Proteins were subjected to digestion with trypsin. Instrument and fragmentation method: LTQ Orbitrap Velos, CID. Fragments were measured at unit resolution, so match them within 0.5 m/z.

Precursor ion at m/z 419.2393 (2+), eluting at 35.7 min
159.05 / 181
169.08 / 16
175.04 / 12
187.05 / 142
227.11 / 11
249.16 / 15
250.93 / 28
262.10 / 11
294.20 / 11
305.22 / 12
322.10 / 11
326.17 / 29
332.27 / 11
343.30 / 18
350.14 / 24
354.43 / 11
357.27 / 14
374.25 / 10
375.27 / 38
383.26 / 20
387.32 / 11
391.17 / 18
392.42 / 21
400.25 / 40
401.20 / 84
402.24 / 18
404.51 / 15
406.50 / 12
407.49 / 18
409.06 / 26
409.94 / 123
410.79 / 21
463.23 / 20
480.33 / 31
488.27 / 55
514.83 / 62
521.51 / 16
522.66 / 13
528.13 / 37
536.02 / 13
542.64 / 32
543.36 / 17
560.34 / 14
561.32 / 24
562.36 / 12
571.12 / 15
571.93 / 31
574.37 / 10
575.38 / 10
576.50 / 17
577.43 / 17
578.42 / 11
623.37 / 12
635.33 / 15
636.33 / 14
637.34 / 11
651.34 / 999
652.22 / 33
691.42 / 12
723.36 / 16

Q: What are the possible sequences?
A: SVYIIDK (confidence 0.98)

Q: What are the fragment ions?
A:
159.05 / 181 [a2]
169.08 / 16 [?]
175.04 / 12 [?]
187.05 / 142 [b2]
227.11 / 11 [?]
249.16 / 15 [?]
250.93 / 28 [?]
262.10 / 11 [?]
294.20 / 11 [?]
305.22 / 12 [?]
322.10 / 11 [?]
326.17 / 29 [y5++]
332.27 / 11 [?]
343.30 / 18 [?]
350.14 / 24 [b3]
354.43 / 11 [?]
357.27 / 14 [?]
374.25 / 10 [?]
375.27 / 38 [y3]
383.26 / 20 [?]
387.32 / 11 [?]
391.17 / 18 [?]
392.42 / 21 [?]
400.25 / 40 [?]
401.20 / 84 [?]
402.24 / 18 [?]
404.51 / 15 [?]
406.50 / 12 [?]
407.49 / 18 [?]
409.06 / 26 [?]
409.94 / 123 [p-H2O++]
410.79 / 21 [?]
463.23 / 20 [?]
480.33 / 31 [?]
488.27 / 55 [y4]
514.83 / 62 [?]
521.51 / 16 [?]
522.66 / 13 [?]
528.13 / 37 [?]
536.02 / 13 [?]
542.64 / 32 [?]
543.36 / 17 [?]
560.34 / 14 [?]
561.32 / 24 [?]
562.36 / 12 [?]
571.12 / 15 [?]
571.93 / 31 [?]
574.37 / 10 [?]
575.38 / 10 [?]
576.50 / 17 [?]
577.43 / 17 [?]
578.42 / 11 [?]
623.37 / 12 [?]
635.33 / 15 [?]
636.33 / 14 [?]
637.34 / 11 [?]
651.34 / 999 [y5]
652.22 / 33 [y5 M+1]
691.42 / 12 [?]
723.36 / 16 [?]